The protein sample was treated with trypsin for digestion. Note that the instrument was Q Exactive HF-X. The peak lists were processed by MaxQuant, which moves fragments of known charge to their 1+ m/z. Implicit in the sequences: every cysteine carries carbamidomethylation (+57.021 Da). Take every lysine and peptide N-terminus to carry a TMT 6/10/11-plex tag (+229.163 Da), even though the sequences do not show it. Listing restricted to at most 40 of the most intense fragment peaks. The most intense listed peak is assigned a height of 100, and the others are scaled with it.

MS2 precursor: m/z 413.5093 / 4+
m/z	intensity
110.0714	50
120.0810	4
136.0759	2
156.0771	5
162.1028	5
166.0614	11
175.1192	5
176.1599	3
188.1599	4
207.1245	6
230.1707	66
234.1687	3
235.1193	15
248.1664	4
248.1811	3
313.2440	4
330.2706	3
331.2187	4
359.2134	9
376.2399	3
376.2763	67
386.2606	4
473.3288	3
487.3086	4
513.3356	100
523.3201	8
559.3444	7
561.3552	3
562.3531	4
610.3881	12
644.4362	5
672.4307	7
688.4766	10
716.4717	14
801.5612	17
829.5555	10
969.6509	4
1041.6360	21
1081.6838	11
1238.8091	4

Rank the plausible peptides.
{"EKIPDPHK": "99%"}

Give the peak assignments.
376.2763  y1
513.3356  y2
610.3881  y3
359.2134  b1
716.4717  b2
829.5555  b3
1041.6360  b5
331.2187  a1
688.4766  a2
801.5612  a3
207.1245  int(PH-CO)
235.1193  int(PH)
110.0714  immonium H
230.1707  tag ion

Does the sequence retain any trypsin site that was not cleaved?
1, on the C-terminal side of K2.